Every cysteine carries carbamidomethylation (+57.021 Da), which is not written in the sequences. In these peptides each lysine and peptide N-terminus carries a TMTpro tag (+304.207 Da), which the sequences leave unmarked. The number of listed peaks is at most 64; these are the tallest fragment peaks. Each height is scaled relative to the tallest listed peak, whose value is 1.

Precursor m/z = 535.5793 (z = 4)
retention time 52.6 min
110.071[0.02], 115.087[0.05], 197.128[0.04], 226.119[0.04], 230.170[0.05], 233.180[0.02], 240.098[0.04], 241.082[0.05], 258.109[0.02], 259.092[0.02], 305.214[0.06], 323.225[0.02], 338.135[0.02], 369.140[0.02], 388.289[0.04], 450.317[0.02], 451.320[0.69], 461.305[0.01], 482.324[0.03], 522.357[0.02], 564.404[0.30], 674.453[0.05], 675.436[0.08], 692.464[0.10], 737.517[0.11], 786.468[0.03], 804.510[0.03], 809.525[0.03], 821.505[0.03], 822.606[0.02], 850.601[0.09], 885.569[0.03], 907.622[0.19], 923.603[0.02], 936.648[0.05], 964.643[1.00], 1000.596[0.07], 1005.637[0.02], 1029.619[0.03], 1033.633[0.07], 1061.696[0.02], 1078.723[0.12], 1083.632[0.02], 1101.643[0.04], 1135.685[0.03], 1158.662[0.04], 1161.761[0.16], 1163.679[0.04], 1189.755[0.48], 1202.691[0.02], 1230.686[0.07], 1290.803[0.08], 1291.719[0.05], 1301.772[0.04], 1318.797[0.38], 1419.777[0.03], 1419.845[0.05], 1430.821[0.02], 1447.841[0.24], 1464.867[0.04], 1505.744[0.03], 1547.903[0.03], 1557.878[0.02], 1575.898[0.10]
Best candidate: KLGGPQEEQIK (confidence 99%)
Mods: only the fixed ones; Error: +0.0 ppm; Explained intensity: 79%; Bonds covered: 10 of 10; Residues the ladder does not order: none
Matched peaks: int. PQ at 226.119, int. QE-H2O at 240.098, int. EE-H2O at 241.082, int. QE at 258.109, int. EE at 259.092, tag ion at 305.214, y1+ at 451.320, y2+ at 564.404, y3-H2O+ at 674.453, y3-NH3+ at 675.436, y3+ at 692.464, b1+ at 737.517, y4+ at 821.505, a2+ at 822.606, b2+ at 850.601, b3+ at 907.622, a4+ at 936.648, b4+ at 964.643, b5+ at 1061.696, a6+ at 1161.761, b6+ at 1189.755, a7+ at 1290.803, b7-NH3+ at 1301.772, b7+ at 1318.797, a8+ at 1419.845, b8-NH3+ at 1430.821, b8+ at 1447.841, a9+ at 1547.903, b9-H2O+ at 1557.878, b9+ at 1575.898

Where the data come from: The sample originates from Rattus norvegicus. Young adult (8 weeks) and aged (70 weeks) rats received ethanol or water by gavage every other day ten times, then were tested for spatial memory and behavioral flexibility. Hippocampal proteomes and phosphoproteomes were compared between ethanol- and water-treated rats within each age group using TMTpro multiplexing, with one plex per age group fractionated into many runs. Recorded for this sample: material: hippocampus; time: young adult (8 weeks old at start); tmt mix: ethanol gavage and water gavage rats; fraction: 9. Peptides were generated by digestion with trypsin. Which instrument? Q Exactive HF.